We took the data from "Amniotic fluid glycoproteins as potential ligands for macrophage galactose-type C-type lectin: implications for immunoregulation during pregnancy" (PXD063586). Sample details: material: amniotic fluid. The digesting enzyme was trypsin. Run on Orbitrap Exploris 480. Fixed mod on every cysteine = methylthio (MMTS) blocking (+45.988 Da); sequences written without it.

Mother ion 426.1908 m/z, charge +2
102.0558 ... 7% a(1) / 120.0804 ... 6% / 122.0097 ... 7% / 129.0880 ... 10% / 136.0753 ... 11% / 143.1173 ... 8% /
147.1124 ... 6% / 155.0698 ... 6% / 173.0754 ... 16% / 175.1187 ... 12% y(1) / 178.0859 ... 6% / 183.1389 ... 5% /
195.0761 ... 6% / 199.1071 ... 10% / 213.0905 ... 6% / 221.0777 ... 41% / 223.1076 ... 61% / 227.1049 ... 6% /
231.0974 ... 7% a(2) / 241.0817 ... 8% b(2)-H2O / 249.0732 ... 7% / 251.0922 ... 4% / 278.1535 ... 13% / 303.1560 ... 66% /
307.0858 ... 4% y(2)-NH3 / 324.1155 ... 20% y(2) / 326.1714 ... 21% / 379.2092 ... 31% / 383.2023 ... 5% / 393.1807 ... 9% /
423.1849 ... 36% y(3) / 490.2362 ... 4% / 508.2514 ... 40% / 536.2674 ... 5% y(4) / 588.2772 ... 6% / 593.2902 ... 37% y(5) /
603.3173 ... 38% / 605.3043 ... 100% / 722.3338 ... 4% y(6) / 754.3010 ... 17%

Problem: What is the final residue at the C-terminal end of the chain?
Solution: Arginine, symbol R.

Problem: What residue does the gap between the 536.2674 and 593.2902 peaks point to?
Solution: A residue mass of 57.0215, that of glycine (G), matches the observed gap of 57.0228.

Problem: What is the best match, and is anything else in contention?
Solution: EEGLVCR (near certain)

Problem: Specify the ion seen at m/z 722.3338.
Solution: The signal at m/z 722.3338 is annotated y(6): the last 6 residues (EGLVCR), charge 1+.